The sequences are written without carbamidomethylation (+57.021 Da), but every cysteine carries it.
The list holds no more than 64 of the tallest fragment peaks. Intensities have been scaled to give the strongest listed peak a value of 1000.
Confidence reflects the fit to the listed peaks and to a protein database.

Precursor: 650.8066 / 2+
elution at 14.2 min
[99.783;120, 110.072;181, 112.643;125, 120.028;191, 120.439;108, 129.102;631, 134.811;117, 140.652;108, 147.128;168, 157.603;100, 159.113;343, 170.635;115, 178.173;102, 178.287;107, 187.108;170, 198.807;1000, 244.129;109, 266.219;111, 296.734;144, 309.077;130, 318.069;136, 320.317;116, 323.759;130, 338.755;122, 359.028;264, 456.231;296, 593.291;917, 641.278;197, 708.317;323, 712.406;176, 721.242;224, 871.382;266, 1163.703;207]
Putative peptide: SVDKYDHHGSR
Chance of being right: 99%
Competing matches: none
Modifications: none
Elemental formula: C54H81N19O19
Theoretical neutral mass: 1299.5956 Da
Mass error: +2.3 ppm
Intensity explained: 33%
Bonds covered: 5 of 10
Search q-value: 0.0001
Protein match: Putative RNA-binding protein (G4VIC8)
Protein positions: 55-65
Annotated peaks:
[99.783;120 "n/a", 110.072;181 "imm H", 112.643;125 "n/a", 120.028;191 "n/a", 120.439;108 "n/a", 129.102;631 "n/a", 134.811;117 "n/a", 140.652;108 "n/a", 147.128;168 "n/a", 157.603;100 "n/a", 159.113;343 "a2", 170.635;115 "n/a", 178.173;102 "n/a", 178.287;107 "n/a", 187.108;170 "b2", 198.807;1000 "n/a", 244.129;109 "n/a", 266.219;111 "n/a", 296.734;144 "n/a", 309.077;130 "n/a", 318.069;136 "n/a", 320.317;116 "n/a", 323.759;130 "n/a", 338.755;122 "n/a", 359.028;264 "n/a", 456.231;296 "y4", 593.291;917 "b5", 641.278;197 "n/a", 708.317;323 "b6", 712.406;176 "n/a", 721.242;224 "n/a", 871.382;266 "y7", 1163.703;207 "n/a"]

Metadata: The sample was prepared from Schistosoma mansoni. Recorded for this sample: material: esophageal fragment; time: adult, 45 days after mouse infection. Digestion was done with trypsin.